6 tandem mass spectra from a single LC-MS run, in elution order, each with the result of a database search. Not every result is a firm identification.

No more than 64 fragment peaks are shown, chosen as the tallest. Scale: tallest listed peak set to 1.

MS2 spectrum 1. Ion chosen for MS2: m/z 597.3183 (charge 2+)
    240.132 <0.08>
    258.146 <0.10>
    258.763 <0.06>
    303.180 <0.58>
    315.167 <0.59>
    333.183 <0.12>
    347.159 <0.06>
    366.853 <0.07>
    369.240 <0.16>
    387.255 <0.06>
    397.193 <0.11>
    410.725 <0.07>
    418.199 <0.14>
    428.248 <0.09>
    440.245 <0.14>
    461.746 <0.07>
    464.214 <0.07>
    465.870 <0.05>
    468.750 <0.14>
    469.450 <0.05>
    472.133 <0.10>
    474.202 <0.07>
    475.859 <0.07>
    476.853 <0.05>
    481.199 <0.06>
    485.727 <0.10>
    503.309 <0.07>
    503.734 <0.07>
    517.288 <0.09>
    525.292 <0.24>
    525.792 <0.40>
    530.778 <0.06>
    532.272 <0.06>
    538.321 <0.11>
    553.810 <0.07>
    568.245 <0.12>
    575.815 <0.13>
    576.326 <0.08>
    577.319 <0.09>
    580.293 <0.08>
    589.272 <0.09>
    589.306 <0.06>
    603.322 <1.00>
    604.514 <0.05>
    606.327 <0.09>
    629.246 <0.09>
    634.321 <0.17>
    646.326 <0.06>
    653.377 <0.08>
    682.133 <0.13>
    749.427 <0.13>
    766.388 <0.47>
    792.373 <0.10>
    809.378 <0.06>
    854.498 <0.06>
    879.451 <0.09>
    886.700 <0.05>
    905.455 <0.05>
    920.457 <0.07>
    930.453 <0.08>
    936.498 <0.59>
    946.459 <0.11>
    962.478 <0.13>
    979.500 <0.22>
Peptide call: [+43.0058]-TLGLYGKDQR
Estimated confidence: high, 85%
Close rivals: -
Theoretical neutral mass: 1192.6200 Da
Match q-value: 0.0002
Peak assignments:
303.180 y2
418.199 y3
603.322 y5
766.388 y6
440.245 y7 2+
936.498 y8
468.750 y8 2+
525.292 y9 2+
258.146 b2
315.167 b3
428.248 b4
240.132 b2-H2O
464.214 int(YGKD)

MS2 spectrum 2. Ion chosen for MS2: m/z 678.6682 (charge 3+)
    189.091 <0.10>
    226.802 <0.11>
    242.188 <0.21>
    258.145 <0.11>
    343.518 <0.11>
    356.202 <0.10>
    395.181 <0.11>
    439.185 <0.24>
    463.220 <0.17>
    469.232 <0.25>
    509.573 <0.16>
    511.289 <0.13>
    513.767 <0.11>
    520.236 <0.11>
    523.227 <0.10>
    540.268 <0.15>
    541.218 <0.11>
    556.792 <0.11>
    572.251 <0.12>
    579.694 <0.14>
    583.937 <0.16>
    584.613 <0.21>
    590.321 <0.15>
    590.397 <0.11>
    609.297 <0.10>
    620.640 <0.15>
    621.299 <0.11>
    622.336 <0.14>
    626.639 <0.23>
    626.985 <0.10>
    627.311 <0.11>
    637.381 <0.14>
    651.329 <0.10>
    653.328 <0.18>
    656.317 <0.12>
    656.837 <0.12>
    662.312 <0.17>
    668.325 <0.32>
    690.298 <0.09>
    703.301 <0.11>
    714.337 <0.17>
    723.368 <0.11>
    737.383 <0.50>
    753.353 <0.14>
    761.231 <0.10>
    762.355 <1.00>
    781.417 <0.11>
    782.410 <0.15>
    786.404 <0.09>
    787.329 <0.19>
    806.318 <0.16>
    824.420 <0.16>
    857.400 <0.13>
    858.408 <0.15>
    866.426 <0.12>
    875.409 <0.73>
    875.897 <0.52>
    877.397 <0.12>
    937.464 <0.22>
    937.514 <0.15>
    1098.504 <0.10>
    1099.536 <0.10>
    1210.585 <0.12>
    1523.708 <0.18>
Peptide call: [+43.0058]-LKPEPDTLC[+57.0215]AEFKADEK
Estimated confidence: high, 85%
Close rivals: -
Theoretical neutral mass: 2032.9776 Da
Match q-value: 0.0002
Peak assignments:
590.321 y5
737.383 y6
866.426 y7
937.464 y8
469.232 y8 2+
1210.585 y10
656.317 y11 2+
1523.708 y13
762.355 y13 2+
875.409 y15 2+
583.937 y15 3+
626.639 y16 3+
511.289 b4
723.368 b6
824.420 b7
258.145 y2-H2O
753.353 y13-H2O 2+
540.268 b9-H2O 2+
714.337 b12-NH3 2+
439.185 int(PEPD)

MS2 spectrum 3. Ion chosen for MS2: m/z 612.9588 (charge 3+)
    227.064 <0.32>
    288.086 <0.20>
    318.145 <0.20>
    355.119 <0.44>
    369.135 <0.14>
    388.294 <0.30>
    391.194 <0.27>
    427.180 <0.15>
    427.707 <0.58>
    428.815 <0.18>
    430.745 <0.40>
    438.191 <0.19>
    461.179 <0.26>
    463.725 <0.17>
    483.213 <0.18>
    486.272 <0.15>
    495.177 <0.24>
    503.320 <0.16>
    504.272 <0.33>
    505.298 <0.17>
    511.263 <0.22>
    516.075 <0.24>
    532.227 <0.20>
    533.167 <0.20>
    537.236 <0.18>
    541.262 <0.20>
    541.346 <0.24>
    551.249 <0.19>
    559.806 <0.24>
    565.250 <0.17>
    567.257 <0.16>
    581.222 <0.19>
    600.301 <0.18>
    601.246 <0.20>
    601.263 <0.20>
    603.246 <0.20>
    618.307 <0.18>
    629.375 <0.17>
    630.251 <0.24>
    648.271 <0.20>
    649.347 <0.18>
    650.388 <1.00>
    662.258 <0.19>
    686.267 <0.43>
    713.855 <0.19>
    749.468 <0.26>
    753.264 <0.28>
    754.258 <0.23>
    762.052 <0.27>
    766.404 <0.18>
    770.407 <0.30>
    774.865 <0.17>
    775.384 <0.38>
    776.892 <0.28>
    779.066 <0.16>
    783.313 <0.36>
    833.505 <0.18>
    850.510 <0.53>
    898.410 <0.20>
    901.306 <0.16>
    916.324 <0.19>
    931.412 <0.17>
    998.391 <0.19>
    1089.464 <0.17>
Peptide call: [+43.0058]-EDPHAC[+57.0215]YATVFDKLK
Estimated confidence: moderate, 80%
Close rivals: -
Peak assignments:
388.294 y3
503.320 y4
650.388 y5
749.468 y6
850.510 y7
775.384 y13 2+
288.086 b2
753.264 b6
916.324 b7
766.404 y13-H2O 2+
369.135 int(HAC[+57.0215])

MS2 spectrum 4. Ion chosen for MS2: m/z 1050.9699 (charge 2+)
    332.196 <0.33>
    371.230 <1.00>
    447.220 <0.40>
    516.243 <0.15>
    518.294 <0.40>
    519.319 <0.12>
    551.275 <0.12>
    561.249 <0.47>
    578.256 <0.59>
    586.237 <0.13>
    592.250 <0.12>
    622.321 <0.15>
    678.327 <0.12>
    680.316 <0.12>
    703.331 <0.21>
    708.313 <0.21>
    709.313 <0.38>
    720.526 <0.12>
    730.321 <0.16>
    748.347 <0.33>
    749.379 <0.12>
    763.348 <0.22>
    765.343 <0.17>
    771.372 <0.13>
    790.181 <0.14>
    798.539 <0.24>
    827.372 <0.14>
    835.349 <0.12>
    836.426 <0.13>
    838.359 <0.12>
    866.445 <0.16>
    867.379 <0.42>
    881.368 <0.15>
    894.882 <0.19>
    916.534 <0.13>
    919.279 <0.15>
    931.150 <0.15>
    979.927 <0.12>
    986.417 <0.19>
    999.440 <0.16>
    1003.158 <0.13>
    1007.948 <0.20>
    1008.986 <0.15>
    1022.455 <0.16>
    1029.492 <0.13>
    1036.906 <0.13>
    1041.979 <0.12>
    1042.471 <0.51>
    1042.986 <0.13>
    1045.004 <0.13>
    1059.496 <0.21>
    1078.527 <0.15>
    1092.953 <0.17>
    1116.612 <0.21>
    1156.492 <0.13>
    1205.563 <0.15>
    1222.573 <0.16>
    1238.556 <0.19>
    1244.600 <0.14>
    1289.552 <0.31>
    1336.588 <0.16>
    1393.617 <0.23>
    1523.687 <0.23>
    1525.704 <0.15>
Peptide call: no peptide assigned

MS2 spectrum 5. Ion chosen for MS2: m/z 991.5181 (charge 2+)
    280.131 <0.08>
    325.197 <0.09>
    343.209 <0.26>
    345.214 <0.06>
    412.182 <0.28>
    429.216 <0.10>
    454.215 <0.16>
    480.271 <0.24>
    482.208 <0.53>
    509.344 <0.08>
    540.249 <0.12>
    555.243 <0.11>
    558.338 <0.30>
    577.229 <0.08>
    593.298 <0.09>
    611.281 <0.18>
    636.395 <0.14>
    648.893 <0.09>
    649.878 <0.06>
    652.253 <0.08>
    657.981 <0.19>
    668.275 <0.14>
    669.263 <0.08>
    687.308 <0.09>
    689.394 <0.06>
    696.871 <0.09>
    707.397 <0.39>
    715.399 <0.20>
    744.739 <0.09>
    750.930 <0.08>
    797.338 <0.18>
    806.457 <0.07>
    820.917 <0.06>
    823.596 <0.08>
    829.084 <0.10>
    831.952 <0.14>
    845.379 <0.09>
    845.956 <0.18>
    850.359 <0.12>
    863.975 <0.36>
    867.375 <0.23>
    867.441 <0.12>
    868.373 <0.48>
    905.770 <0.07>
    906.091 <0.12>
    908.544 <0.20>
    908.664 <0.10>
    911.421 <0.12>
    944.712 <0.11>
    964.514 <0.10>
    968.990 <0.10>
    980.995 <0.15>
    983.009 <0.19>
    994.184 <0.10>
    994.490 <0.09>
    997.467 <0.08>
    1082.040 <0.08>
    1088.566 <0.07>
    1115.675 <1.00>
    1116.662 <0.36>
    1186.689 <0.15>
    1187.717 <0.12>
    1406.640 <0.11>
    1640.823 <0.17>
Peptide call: C[+57.0215]LPQ[-17.0265]ADQAPLVVQVHPAR
Estimated confidence: moderate, 70%
Close rivals: -
Peak assignments:
343.209 y3
480.271 y4
707.397 y6
806.457 y7
1115.675 y10
558.338 y10 2+
1186.689 y11
715.399 y13 2+
750.930 y14 2+
482.208 b4
668.275 b6
867.375 b8
325.197 y3-H2O
845.956 y16-H2O 2+
454.215 a4
983.009 precursor-NH3 2+
280.131 int(PQ[-17.0265]A)
412.182 int(DQAP)

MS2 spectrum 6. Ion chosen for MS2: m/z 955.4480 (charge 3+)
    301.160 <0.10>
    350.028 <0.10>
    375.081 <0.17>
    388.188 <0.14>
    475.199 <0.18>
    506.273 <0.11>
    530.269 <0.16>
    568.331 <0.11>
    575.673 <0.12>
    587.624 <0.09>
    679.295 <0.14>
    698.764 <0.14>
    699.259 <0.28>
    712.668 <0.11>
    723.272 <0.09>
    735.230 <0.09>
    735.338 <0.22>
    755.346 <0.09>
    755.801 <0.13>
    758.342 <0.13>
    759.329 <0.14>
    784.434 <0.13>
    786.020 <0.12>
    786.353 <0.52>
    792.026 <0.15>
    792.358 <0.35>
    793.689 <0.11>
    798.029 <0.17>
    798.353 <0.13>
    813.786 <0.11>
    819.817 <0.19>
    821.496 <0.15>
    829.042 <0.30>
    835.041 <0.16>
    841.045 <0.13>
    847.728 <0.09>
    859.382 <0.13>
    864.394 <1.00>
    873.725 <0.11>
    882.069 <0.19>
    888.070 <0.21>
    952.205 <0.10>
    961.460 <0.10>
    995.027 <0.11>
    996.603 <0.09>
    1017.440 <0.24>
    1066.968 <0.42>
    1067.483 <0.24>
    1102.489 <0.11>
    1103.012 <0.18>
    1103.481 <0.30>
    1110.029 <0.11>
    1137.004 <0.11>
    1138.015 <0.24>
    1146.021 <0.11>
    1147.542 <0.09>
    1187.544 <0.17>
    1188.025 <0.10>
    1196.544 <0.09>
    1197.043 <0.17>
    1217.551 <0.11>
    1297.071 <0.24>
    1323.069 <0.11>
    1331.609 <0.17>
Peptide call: C[+39.9949]C[+57.0215]AADDKEGC[+57.0215]FVLEGPKLVASTQAALA
Estimated confidence: low, 40%
Close rivals: -
Peak assignments:
375.081 b3
575.673 b10 2+
698.764 b12 2+
819.817 b14 2+
1017.440 b18 2+
1066.968 b19 2+
1102.489 b20 2+
1146.021 b21 2+
1196.544 b22 2+
1331.609 b25 2+
1137.004 b21-H2O 2+
1187.544 b22-H2O 2+
1188.025 b22-NH3 2+
1323.069 b25-NH3 2+
475.199 int(KEGC[+57.0215])
1197.043 b22 2+ M+1

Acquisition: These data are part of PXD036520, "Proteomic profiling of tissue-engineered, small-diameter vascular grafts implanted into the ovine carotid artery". Origin (species): Ovis aries. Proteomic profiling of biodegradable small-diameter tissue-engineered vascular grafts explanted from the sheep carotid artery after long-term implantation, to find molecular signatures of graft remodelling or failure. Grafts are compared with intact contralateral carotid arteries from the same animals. Enzyme used for proteolysis: trypsin. The data come from timsTOF Pro.